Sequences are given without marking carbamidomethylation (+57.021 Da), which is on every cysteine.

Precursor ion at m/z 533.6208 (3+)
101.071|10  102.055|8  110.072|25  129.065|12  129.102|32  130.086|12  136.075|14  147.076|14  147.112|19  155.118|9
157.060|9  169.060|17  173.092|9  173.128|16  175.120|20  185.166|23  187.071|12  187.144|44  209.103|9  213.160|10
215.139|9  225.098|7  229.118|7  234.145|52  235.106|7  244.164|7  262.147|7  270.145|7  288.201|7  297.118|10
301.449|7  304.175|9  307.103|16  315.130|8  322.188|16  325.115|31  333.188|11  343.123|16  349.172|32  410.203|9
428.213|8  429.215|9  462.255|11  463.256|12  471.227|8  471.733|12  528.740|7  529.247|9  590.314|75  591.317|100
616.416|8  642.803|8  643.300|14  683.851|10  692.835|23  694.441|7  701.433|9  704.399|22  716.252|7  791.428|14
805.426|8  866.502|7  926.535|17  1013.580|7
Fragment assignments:
  147.112 y1
  701.433 y6
  926.535 y8
  1013.580 y9
  215.139 b2
  129.102 y1-H2O
  130.086 y1-NH3
  683.851 y12-H2O++
  187.144 a2
  101.071 Q immonium
  102.055 E immonium
Leading candidate: TLQDQSPQEAVVRK - good
PTMs: none | Theoretical neutral mass: 1597.8424 Da | Mass error: -1.1 ppm | Matched intensity: 17% | Cleavages seen: 5 of 13 | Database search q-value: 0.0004 | Precursor neutral mass: 1597.841 Da | Residues whose order the peaks leave open: T1-L2, Q3-Q5, P7-Q8, E9-R13

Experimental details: The sample is from Sus scrofa domesticus. Digestion protease: trypsin. MS instrument: Q Exactive HF | fragmentation: HCD.